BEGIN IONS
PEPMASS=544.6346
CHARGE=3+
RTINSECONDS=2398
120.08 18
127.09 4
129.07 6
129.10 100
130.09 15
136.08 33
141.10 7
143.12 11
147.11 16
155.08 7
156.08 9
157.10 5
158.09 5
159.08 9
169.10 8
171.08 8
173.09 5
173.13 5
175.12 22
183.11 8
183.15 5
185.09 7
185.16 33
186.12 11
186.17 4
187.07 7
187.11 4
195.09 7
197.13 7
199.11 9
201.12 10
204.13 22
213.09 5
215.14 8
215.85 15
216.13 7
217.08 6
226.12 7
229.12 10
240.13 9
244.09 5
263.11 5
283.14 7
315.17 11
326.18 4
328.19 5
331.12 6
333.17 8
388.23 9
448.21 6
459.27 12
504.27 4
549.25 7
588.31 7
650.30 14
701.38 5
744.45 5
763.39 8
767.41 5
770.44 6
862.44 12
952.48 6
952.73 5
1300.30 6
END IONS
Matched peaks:
147.11 → y1 +K
204.13 → y2 +G
333.17 → y3 +E
448.21 → y4 +D
549.25 → y5 +T
650.30 → y6 +T
763.39 → y7 +I
862.44 → y8 +V
328.19 → b3 +VLD
770.44 → b8
129.10 → y1-H2O
130.09 → y1-NH3
186.12 → y2-H2O
187.11 → y2-NH3
315.17 → y3-H2O
185.16 → a2
244.09 → int DAG
331.12 → int DAGS
Proposed sequence: VLDAGSKVVITTDEGK (confidence 99%)
Mods: none; Chemical formula: C70H122N18O26; Calculated monoisotopic mass: 1630.8778 Da; Precursor mass error: +2.6 ppm; Explained intensity: 44%; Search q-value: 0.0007; Order not shown by the fragments: V1-D3, A4-V8

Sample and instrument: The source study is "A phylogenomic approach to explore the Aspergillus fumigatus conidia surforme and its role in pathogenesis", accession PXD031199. Conditions of this sample: material: conidial surface peptides (trypsin shaving); medium: potato dextrose agar. Digested with trypsin. MS/MS acquired on Q Exactive HF.